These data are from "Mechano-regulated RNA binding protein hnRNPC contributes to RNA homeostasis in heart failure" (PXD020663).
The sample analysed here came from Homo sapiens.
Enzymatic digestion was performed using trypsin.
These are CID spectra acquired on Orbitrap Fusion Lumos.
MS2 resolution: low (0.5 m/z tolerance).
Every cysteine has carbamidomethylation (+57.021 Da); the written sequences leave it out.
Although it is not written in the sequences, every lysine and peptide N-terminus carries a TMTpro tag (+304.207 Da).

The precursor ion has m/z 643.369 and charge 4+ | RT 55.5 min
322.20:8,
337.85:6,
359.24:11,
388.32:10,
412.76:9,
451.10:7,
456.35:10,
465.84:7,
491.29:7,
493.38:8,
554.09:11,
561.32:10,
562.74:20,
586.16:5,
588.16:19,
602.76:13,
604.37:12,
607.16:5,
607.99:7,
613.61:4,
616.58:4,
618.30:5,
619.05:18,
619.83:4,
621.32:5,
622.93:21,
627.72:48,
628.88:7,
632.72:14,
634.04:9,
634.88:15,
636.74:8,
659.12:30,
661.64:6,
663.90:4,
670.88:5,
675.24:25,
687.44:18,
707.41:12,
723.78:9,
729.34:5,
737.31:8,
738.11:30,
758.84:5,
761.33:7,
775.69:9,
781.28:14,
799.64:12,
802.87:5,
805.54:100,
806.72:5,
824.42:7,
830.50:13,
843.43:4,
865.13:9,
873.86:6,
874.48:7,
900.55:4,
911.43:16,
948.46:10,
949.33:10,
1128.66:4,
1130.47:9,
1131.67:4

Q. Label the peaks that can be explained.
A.
359.24 y3
588.16 y5
687.44 y6
824.42 y7
911.43 y8
627.72 y11++
843.43 y12++
948.46 y14++
632.72 y14+++
737.31 y17+++
491.29 b2
604.37 b3
675.24 b4
781.28 b9++
830.50 b10++
738.11 b15+++
799.64 b17+++
618.30 y11-H2O++
865.13 b11-H2O++
412.76 y7++ or y11-H2O+++
562.74 y10++ or y12+++

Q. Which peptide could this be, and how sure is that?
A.
* GEIAPLKENVSHVNDLAR, probability 0.99

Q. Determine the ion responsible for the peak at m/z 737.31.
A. Ion y17+++ is the peak at m/z 737.31: the last 17 residues (EIAPLKENVSHVNDLAR), charge 3+.

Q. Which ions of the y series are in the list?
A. y3, y5, y6, y7, y8, y11, y12, y14 and y17.